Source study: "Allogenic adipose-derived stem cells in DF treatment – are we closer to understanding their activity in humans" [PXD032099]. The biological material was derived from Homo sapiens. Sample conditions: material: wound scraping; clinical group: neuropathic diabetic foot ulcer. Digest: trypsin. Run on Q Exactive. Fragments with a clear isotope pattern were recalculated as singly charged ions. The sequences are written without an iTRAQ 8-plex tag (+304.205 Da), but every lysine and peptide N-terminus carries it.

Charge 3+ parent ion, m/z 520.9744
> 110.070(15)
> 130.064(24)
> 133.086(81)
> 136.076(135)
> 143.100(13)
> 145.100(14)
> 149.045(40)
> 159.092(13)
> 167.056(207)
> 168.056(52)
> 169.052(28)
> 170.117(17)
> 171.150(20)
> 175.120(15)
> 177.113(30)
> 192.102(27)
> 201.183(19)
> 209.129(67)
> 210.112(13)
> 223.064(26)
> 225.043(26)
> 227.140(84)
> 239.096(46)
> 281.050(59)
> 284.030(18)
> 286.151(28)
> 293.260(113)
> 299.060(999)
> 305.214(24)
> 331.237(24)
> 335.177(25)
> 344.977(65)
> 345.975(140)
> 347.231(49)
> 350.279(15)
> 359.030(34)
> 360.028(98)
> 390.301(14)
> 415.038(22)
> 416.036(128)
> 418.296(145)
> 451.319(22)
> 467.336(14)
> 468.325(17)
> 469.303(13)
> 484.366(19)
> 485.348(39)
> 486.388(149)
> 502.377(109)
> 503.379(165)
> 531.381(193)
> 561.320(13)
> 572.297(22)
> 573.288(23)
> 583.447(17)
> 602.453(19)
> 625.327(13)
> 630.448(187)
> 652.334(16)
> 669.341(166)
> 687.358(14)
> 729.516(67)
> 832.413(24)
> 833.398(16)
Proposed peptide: LLVVYPWT[-18.0106]QR (fairly confident, 85%)
Chemical formula: C69[13C]7H117N18[15N]O16 | Monoisotopic mass: 1559.9131 Da | Precursor error: -7.5 ppm | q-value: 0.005 | Neutral mass: 1559.901 Da | Order taken from the database: W7-Q9
Peak annotations: [(531.38, "b(2)"), (630.45, "b(3)"), (669.34, "y(5)"), (503.38, "a(2)"), (418.30, "b(1)"), (136.08, "Imm-Y"), (729.52, "b(4)"), (286.15, "y(2)-NH3"), (335.18, "y(5)^2"), (305.21, "intact tag"), (832.41, "y(6)"), (572.30, "y(4)"), (602.45, "a(3)"), (175.12, "y(1)"), (390.30, "a(1)"), (159.09, "Imm-W")]